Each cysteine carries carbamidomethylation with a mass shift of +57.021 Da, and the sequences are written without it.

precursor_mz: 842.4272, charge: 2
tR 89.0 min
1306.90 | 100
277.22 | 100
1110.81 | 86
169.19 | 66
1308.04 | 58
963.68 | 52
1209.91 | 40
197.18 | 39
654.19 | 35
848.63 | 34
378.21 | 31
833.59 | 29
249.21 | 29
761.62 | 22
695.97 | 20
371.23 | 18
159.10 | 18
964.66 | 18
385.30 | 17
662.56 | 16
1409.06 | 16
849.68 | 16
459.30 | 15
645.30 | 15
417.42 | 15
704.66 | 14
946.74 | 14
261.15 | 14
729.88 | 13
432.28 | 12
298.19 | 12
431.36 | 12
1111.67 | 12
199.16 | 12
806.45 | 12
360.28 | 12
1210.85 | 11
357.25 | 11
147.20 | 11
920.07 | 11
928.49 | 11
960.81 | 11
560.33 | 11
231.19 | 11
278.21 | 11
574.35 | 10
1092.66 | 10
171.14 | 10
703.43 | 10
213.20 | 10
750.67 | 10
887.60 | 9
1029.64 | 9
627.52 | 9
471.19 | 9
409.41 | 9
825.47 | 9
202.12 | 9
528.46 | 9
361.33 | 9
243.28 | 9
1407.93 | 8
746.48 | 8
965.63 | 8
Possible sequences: {"FETPVFDSVTEATIK": "99%"}
PTMs: none
Chemical formula: C77H118N16O26
Matched intensity: 57%
Bonds covered: 9 of 14
From protein: DNA-directed RNA polymerase subunit beta (rpoB, Q9RVV9)
Location: 940-954
Protein's organism: Deinococcus radiodurans
Peak assignments:
147.20  y1
249.21  a2
277.22  b2
360.28  b3-H2O
378.21  b3
574.35  b5
654.19  y12^2
662.56  y6
703.43  b6-H2O
704.66  y13^2
761.62  y7
833.59  parent-H2O^2
848.63  y8
849.68  y8+i
963.68  y9
964.66  y9+i
1110.81  y10
1111.67  y10+i
1209.91  y11
1210.85  y11+i
1306.90  y12
1308.04  y12+i
1407.93  y13

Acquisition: Proteolytic enzyme: trypsin. Precursor fragmentation: HCD. Expect fragment mass errors of up to 0.5 m/z.